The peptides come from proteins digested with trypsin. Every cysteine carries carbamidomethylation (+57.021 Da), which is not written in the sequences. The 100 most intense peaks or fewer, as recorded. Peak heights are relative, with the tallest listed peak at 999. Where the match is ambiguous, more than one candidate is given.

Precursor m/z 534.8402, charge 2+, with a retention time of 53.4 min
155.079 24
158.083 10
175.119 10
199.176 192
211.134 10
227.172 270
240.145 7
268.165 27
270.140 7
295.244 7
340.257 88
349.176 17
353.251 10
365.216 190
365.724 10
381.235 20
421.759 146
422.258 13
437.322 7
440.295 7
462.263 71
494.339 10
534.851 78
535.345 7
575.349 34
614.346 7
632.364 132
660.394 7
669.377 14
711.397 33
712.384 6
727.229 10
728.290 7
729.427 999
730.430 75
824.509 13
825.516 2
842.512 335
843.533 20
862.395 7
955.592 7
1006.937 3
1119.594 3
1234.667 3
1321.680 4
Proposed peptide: LILPGLISSR
Match probability: 99%
Modified residues: none
Monoisotopic mass: 1067.6703 Da
Precursor error: -4.1 ppm
Matched intensity: 92%
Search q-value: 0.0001
Order not fixed by the main ion series: none
Peak labels:
| m/z | ion |
|---|---|
| 155.079 | internal PG |
| 175.119 | y1 |
| 199.176 | a2 |
| 227.172 | b2 |
| 268.165 | internal LPG |
| 340.257 | b3 |
| 349.176 | y3 |
| 365.216 | y7++ |
| 365.724 | y7++ M+1 |
| 421.759 | y8++ |
| 422.258 | y8++ M+1 |
| 437.322 | b4 |
| 462.263 | y4 |
| 494.339 | b5 |
| 575.349 | y5 |
| 614.346 | y6-H2O |
| 632.364 | y6 |
| 711.397 | y7-H2O |
| 712.384 | y7-NH3 |
| 729.427 | y7 |
| 730.430 | y7 M+1 |
| 824.509 | y8-H2O |
| 825.516 | y8-H2O M+1 |
| 842.512 | y8 |
| 955.592 | y9 |